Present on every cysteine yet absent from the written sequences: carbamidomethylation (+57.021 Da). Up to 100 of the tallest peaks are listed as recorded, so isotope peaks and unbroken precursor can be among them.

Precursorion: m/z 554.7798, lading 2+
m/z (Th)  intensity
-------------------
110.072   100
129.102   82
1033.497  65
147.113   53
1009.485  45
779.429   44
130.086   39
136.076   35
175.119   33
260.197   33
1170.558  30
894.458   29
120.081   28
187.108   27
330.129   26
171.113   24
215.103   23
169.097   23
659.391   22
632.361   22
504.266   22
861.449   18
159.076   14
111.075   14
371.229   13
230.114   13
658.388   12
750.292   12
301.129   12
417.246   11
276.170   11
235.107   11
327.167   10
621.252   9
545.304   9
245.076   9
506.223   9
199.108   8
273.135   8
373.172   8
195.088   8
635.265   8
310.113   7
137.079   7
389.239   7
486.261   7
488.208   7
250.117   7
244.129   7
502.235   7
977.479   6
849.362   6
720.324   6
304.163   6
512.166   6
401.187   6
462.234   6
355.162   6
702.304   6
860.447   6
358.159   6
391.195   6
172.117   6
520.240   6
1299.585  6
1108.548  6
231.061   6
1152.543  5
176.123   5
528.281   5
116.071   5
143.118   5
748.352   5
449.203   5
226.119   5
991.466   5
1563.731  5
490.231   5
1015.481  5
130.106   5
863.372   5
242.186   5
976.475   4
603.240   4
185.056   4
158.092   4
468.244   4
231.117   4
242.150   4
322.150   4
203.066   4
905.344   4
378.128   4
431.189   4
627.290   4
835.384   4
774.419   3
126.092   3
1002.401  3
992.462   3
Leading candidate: VDDFKDELK, probability 99%
Elemental formula: C49H77N11O18
Mass error: +0.2 ppm
Matched intensity: 44%
Backbone bonds with an ion: 8 of 8
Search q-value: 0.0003
Source protein: Prefoldin subunit 4 (LOC126910662, A0A2H1VXB2)
Protein positions: 35-43
Organism: Spodoptera frugiperda
Order not shown by the fragments: none
Assigned peaks:
* 147.113 = y1 +K
* 260.197 = y2 +L
* 389.239 = y3 +E
* 504.266 = y4 +D
* 632.361 = y5 +K
* 779.429 = y6 +F
* 894.458 = y7 +D
* 1009.485 = y8 +D
* 215.103 = b2 +VD
* 330.129 = b3 +D
* 720.324 = b6 +FKD
* 849.362 = b7 +E
* 129.102 = y1-H2O
* 130.086 = y1-NH3
* 242.186 = y2-H2O
* 371.229 = y3-H2O
* 486.261 = y4-H2O
* 991.466 = y8-H2O
* 702.304 = b6-H2O
* 187.108 = a2
* 1108.548 = p
* 355.162 = KDE-H2O internal
* 358.159 = DEL internal
* 373.172 = KDE internal
* 378.128 = DDF internal
* 391.195 = DFK internal
* 506.223 = DDFK internal
* 520.240 = FKDE internal
* 120.081 = imm. F
* 130.106 = y1-H2O isotope
* 992.462 = y8-H2O isotope

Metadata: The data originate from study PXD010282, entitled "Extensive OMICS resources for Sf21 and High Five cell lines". Species listed for the study: Spodoptera frugiperda and Trichoplusia ni. Experimental condition: strain: Sf21; material: cells; extract: tryptic peptides, high pH reversed-phase prefractionated; method: MaxQuant Andromeda peak list, HCD FTMS. Enzyme: trypsin. These are deconvoluted peaks, so an ion of higher charge, the precursor included, can appear at its 1+ m/z.